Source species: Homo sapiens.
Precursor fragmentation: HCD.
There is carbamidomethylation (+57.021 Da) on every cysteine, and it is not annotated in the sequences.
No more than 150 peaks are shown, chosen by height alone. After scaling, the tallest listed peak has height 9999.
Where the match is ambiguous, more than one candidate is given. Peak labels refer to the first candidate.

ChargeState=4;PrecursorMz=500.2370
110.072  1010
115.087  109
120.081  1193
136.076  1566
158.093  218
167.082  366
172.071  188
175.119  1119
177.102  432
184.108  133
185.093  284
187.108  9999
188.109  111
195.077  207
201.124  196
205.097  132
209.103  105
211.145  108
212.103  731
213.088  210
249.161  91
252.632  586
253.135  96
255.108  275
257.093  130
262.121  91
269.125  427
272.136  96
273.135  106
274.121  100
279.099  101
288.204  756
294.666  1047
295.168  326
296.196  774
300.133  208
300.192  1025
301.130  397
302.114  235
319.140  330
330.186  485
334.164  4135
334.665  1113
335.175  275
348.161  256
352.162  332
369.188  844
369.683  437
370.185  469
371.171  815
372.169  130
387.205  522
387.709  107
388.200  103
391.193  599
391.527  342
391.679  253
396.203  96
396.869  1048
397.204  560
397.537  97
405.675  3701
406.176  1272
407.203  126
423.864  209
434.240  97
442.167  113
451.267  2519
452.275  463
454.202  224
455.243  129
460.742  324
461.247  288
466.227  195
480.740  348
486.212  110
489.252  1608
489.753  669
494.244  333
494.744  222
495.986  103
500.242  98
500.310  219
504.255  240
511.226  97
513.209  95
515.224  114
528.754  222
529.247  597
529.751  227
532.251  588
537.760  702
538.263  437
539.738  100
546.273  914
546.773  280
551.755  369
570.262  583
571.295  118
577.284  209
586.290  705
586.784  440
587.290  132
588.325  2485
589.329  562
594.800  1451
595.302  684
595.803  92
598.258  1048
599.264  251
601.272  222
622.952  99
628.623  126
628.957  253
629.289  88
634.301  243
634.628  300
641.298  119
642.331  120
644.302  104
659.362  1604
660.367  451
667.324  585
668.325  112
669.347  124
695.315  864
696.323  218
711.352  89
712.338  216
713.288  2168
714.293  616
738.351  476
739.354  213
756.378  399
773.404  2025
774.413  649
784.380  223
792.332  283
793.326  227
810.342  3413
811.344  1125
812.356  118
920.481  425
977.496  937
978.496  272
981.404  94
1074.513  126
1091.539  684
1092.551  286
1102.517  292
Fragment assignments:
175.12: y1
288.20: y2
451.27: y3
588.33: y4
294.67: y4++
659.36: y5
330.19: y5++
773.40: y6
387.21: y6++
920.48: y7
460.74: y7++
977.50: y8
489.25: y8++
1091.54: y9
546.27: y9++
594.80: y10++
396.87: y10+++
634.30: y15+++
213.09: b2
369.19: b3
532.25: b4
695.32: b5
348.16: b5++
810.34: b6
405.68: b6++
454.20: b7++
511.23: b8++
539.74: b9++
158.09: y1-NH3
434.24: y3-NH3
571.30: y4-NH3
642.33: y5-NH3
756.38: y6-NH3
480.74: y8-NH3++
1074.51: y9-NH3
537.76: y9-NH3++
586.29: y10-NH3++
195.08: b2-H2O
352.16: b3-NH3
515.22: b4-NH3
792.33: b6-H2O
185.09: a2
504.26: a4
667.32: a5
495.99: parent-NH3++++
172.07: int NG
177.10: int GF-CO
184.11: int PN-CO
205.10: int GF
209.10: int AH
212.10: int PN
262.12: int FN
269.13: int PNG
272.14: int DR
273.14: int HY-CO
279.10: int YD
301.13: int HY
319.14: int NGF
372.17: int AHY
486.21: int NAHY
598.26: int DRYY
601.27: int PNGFNA
110.07: imm(H)
120.08: imm(F)
136.08: imm(Y)
295.17: y4++ 13C
387.71: y6++ 13C
397.20: y10+++ 13C
397.54: y10+++ 13C2
406.18: b6++ 13C
461.25: y7++ 13C
489.75: y8++ 13C
538.26: y9-NH3++ 13C
546.77: y9++ 13C
589.33: y4 13C
595.30: y10++ 13C
595.80: y10++ 13C2
599.26: int DRYY 13C
660.37: y5 13C
668.33: a5 13C
696.32: b5 13C
774.41: y6 13C
811.34: b6 13C
978.50: y8 13C
1092.55: y9 13C
Rank 1: PDRYYDPNGFNAHYLR, 99%
Elemental formula: C91H124N26O26; Intensity explained: 61%; Bond coverage: 15 of 15; Protein match: Galactosylceramide sulfotransferase (GAL3ST1, Q99999); Observed mass: 1996.919 Da; Residues the ladder does not order: none